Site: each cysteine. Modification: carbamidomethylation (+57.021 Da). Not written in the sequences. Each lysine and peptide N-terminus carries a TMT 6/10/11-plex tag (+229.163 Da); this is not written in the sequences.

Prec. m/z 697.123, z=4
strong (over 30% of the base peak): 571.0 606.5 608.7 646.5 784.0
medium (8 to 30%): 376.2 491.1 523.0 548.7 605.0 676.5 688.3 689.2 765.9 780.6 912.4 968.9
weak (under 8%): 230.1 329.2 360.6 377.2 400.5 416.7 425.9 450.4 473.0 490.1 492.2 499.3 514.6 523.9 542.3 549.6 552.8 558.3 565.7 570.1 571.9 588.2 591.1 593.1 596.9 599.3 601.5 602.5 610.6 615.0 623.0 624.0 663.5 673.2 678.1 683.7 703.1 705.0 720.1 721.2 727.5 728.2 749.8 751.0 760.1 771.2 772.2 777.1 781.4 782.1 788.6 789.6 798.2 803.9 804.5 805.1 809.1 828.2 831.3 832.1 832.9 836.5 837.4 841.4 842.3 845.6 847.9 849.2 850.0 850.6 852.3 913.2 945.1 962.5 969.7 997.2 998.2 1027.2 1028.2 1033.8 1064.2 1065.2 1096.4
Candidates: {"TSTDFSEVIKQELEDNDK": "99%"}
Modified residues: only the fixed ones; Formula: C112[13C]12H200N25[15N]3O43; Calculated monoisotopic mass: 2784.4638 Da; Explained intensity: 20%; Cleavages seen: 8 of 17; Source protein: Ankyrin-2 (Ank2, Q8C8R3); Residues: 2095-2112; Species: Mus musculus
Ion assignments: 784.0 b10²⁺, 548.7 b8²⁺, 912.4 b12²⁺, 605.0 y3 or b9²⁺, 491.1 y2, 968.9 b13²⁺, 376.2 y1, 849.2 y5, 720.1 y4, 997.2 b7, 492.2 y2 iso1, 377.2 y1 iso1, 998.2 b7 iso1, 1096.4 b8, 850.0 y5 iso1, 721.2 y4 iso1

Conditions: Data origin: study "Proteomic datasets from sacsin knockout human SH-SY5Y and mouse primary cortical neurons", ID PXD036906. Species sampled: Mus musculus. Peptides were produced with trypsin as the protease. Fragmented by CID. MS2 resolution: low (0.5 m/z tolerance).